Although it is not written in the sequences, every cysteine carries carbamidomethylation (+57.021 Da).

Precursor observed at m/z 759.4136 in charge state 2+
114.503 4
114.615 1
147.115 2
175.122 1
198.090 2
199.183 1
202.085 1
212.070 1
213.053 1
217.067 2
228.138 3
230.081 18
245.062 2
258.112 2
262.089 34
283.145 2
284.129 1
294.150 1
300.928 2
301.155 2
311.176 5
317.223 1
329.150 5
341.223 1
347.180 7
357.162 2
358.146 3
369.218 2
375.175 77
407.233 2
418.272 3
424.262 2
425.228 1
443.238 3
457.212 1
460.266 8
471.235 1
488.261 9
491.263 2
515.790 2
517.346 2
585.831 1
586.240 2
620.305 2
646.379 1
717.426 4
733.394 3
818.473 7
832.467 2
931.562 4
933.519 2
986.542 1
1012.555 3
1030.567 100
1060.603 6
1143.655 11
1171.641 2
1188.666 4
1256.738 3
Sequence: M(ox)NLIPTVIEQTSR 0.99
Mods: oxidation on M1; Elemental formula: C64H112N18O22S; Theoretical neutral mass: 1516.7919 Da; Matched intensity: 76%; Backbone bonds with an ion: 9 of 12; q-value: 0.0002; From protein: ATP-dependent Clp protease proteolytic subunit (clpP, A0A1D2LGV8); Residues: 1-13; Protein's organism: Brochothrix thermosphacta; Order not fixed by the main ion series: M1-N2, Q10-S12
Fragment matches: 1030.57 [y9], 375.18 [b3], 262.09 [b2], 1143.66 [y10], 488.26 [b4], 460.27 [a4], 347.18 [a3], 311.18 [b3-CH4SO], 733.39 [y6], 228.14 [NL internal], 1256.74 [y11], 358.15 [b3-NH3], 1012.56 [y9-H2O], 357.16 [b3-H2O], 491.26 [y4], 245.06 [b2-NH3], 258.11 [EQ internal], 515.79 [y9++], 620.31 [y5], 933.52 [y8], 832.47 [y7], 198.09 [b2-CH4SO], 424.26 [b4-CH4SO], 471.24 [b4-NH3], 175.12 [y1], 341.22 [NLI internal]
Apparently also in the isolation window: DNVQELTAEVTAVK/2 at m/z 758.90, with 147.12 [y1], 230.08 [b2], 317.22 [y3], 329.15 [b3], 418.27 [y4], 457.21 [b4], 517.35 [y5], 717.43 [y7], 818.47 [y8], 931.56 [y9], 1060.60 [y10], 1188.67 [y11]

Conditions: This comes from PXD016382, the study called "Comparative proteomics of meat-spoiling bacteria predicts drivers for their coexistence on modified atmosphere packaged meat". Sample details: material: bacterial cells; medium: meat simulation medium; time: exponential growth phase. Peptides were produced with trypsin as the protease. Spectra were recorded on Q Exactive HF-X using HCD fragmentation.